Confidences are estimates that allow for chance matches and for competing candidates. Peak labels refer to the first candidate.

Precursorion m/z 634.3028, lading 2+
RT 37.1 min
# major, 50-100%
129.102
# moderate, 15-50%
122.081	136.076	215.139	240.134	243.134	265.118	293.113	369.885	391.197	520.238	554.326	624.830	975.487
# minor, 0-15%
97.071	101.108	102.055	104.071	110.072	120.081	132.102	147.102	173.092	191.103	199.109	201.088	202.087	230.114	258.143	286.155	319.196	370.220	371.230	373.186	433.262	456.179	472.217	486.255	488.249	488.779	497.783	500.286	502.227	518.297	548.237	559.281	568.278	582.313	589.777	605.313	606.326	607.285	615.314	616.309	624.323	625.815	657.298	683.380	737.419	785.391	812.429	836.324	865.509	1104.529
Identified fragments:
- 191.103: y2 +TA
- 319.196: y3 +K
- 683.380: y7
- 812.429: y8 +E
- 975.487: y9 +Y
- 488.249: y9(2+)
- 1104.529: y10 +E
- 293.113: b2 +YE
- 456.179: b3 +Y
- 836.324: b7
- 589.777: b10(2+) +IKT
- 173.092: y2-H2O
- 265.118: a2
- 101.108: immonium K
- 102.055: immonium E
- 110.072: immonium H
- 136.076: immonium Y
Suggested sequence: YEYEGGHIKTA (high, 99%)
Mods: none
Chemical formula: C57H82N14O19
Calculated monoisotopic mass: 1266.5881 Da
Precursor mass error: +2.3 ppm
Bonds covered: 8 of 10
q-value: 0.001
Organism: Homo sapiens
Neutral mass: 1266.591 Da

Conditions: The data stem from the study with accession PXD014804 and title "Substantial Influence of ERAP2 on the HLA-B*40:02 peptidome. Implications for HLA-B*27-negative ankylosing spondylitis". The sample is from Homo sapiens. Enzyme: none (no digestion step). MS instrument: Q Exactive | fragmentation: HCD.